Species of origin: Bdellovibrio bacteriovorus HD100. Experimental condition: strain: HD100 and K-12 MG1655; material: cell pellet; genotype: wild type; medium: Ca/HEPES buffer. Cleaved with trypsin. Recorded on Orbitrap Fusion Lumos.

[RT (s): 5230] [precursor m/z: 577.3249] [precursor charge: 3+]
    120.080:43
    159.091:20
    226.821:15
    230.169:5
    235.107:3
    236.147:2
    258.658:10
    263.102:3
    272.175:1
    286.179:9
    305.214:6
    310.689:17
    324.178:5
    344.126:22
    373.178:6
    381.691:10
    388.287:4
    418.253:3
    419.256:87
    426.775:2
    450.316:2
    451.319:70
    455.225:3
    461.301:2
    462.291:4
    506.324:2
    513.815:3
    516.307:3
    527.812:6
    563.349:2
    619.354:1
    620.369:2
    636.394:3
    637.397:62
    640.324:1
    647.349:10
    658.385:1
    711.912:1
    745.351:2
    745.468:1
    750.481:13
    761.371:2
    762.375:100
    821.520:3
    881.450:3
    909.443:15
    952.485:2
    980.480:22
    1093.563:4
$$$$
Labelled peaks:
- 120.080: F immonium
- 159.091: W immonium
- 235.107: int. DF-CO
- 263.102: int. DF
- 305.214: whole tag
- 310.689: y2-NH3++
- 344.126: int. PMD
- 419.256: b1
- 451.319: y1
- 516.307: b2
- 619.354: a3
- 620.369: y2-NH3
- 637.397: y2
- 647.349: b3
- 745.351: b4-NH3
- 750.481: y3
- 762.375: b4
- 821.520: y4
- 881.450: a5
- 909.443: b5
- 952.485: a6
- 980.480: b6
- 1093.563: b7
Peptide call: (+304.21)-NPMDFALWK(+304.21) (near certain)
Mods: a TMTpro tag on the N-terminus and a TMTpro tag on K9
Molecular formula: C69[13C]14H126N14[15N]4O19S
Intensity explained: 83%
Bond coverage: 8 of 8
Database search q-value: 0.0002
Organism: Bdellovibrio bacteriovorus
Residues whose order the peaks leave open: none